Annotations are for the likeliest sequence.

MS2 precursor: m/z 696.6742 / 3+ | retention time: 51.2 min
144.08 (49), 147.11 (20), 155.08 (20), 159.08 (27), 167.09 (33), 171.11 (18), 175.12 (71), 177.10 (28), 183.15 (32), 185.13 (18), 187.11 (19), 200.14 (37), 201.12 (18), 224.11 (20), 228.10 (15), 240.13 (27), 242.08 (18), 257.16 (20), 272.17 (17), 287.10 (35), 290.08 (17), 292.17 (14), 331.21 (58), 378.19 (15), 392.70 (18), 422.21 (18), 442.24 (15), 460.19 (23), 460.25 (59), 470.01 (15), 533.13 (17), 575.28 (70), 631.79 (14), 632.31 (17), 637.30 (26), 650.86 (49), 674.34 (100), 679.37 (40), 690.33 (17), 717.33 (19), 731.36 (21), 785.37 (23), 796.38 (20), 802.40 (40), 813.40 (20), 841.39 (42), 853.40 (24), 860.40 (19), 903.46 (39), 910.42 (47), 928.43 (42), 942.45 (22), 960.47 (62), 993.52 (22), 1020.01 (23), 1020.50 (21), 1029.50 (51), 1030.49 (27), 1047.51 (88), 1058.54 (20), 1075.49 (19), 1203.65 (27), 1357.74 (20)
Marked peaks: 144.08 (a1); 159.08 (int GT); 175.12 (y1); 201.12 (int SL); 257.16 (a2); 331.21 (y3); 392.70 (y7-H2O^2+); 422.21 (b3); 442.24 (y4-H2O); 460.25 (y4); 575.28 (y5); 637.30 (b5); 674.34 (y6); 785.37 (y7-NH3); 802.40 (y7); 813.40 (a7); 841.39 (b7); 903.46 (y8); 910.42 (b8-H2O); 928.43 (b8); 960.47 (y9); 1029.50 (y10-H2O); 1030.49 (y10-NH3); 1047.51 (y10)
Interpretation: [+57.0215]-NLHQSGFSLSGTQVDEGVR (about even); NLH[+57.0215]QSGFSLSGTQVDEGVR (less likely)
Precursor neutral mass: 2087.001 Da

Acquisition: The sample analysed here came from Mus musculus. The study identifies proteins that interact with the m6A reader Ythdf2 in newborn (P0) mouse forebrain, and asks how m6A loss changes these interactions. Forebrain lysates from Mettl14 Nestin-Cre conditional knockout and wild-type mice were immunoprecipitated with an anti-Ythdf2 antibody or with control IgG, and the bound proteins were analysed by LC-MS/MS. Sample details: strain: C57BL/6; material: forebrain; time: postnatal day 0; genotype: Mettl14 conditional knockout (Nestin-Cre); treatment: Ythdf2 antibody pull-down; extract: co-immunoprecipitation, in-gel digest. Peptides were produced with trypsin as the protease. Instrument: Q Exactive Plus, HCD.